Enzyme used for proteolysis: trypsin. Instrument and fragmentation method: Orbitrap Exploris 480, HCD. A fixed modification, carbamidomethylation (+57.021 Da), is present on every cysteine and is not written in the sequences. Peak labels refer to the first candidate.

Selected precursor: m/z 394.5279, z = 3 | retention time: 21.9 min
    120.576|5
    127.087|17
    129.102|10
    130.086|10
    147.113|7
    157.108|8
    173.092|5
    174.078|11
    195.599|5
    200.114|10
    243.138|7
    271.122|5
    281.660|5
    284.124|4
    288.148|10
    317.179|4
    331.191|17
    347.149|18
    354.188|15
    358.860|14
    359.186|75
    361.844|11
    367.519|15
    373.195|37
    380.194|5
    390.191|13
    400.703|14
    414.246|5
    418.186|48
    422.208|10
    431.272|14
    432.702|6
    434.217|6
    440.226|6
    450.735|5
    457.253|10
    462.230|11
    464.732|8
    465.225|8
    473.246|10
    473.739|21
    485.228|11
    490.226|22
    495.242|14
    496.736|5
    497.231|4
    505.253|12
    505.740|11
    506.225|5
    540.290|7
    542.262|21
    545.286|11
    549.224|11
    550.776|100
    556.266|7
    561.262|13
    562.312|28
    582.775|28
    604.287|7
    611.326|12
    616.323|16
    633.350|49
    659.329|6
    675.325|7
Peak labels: {"147.113": "y1", "431.272": "y3", "562.312": "y4", "281.660": "y4++", "633.350": "y5", "317.179": "y5++", "200.114": "b1", "347.149": "b2", "174.078": "b2++", "418.186": "b3", "549.224": "b4", "129.102": "y1-H2O", "130.086": "y1-NH3", "414.246": "y3-NH3", "545.286": "y4-NH3", "616.323": "y5-NH3", "354.188": "b3-CH4SO", "485.228": "b4-CH4SO", "556.266": "b5-CH4SO", "390.191": "a3", "373.195": "precursor-CH4SO+++", "359.186": "int(AMR)", "490.226": "int(MAMR)"}
Ranking:
1. (+43.01)-RM(+15.99)AMAMRQK (80%)
2. none of these (20%)